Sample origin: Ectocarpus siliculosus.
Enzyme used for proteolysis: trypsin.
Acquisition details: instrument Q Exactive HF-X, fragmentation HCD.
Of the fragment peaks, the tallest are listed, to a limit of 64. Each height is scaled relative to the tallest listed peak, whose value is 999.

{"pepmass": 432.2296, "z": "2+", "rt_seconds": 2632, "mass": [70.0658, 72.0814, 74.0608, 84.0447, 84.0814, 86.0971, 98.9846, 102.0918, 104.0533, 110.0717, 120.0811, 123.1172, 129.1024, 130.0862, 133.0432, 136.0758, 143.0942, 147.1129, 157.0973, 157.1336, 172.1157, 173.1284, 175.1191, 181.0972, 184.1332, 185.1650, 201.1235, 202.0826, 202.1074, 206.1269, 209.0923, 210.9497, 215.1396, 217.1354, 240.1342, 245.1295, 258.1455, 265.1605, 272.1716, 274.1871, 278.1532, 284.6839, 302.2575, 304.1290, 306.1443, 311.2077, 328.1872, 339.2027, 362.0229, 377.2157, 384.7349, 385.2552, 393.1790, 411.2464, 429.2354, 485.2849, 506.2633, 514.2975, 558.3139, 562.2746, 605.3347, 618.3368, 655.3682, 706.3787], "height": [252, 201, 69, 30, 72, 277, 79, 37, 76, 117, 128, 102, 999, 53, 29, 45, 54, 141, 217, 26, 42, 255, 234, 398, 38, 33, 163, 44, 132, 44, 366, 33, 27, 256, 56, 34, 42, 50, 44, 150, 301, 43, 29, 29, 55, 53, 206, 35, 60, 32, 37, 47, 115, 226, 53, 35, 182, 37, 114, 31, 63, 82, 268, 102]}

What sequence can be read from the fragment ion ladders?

The neutral mass of the precursor (m/z 432.2296, 2+) is 862.445 Da.

From a start of water plus a proton (19.018), the y ions read from the C-terminal end:
y1 175.1191: +156.1013 = R
y2 274.1871: +99.0680 = V
y3 411.2464: +137.0593 = H
y4 558.3139: +147.0675 = F
y5 655.3682: +97.0543 = P
Spacing between the final y ion and MH+: 208.08 = a gap that may be A + H (this step gives no order)

Starting from a proton (1.007), the b series reads from the N-terminus:
b2 209.0923: +208.0850 = a gap that may be A + H (this step gives no order)
b3 306.1443: +97.0520 = P

Combined: [208.0850 Da]PFHVR. These steps give only the mass of each gap.

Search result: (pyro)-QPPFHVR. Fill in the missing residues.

The gap of 208.0850 is (pyro)-QP, calculated 208.085.
Whole peptide: calculated 862.445 Da, measured 862.445.

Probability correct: 99%
Identified fragments: {"P immonium": 70.0658, "V immonium": 72.0814, "a1": 84.0447, "H immonium": 110.0717, "F immonium": 120.0811, "y1": 175.1191, "a2": 181.0972, "b2": 209.0923, "y2": 274.1871, "a3": 278.1532, "b3": 306.1443, "y5++": 328.1872, "y3": 411.2464, "y4": 558.3139, "y5": 655.3682}
Likely interfering peptide: GVTVIDMK, 2+, precursor 431.74. Ions: y1 147.1129, b2 157.0973, b3 258.1455, y3 393.1790, y4 506.2633, y5 605.3347, y6 706.3787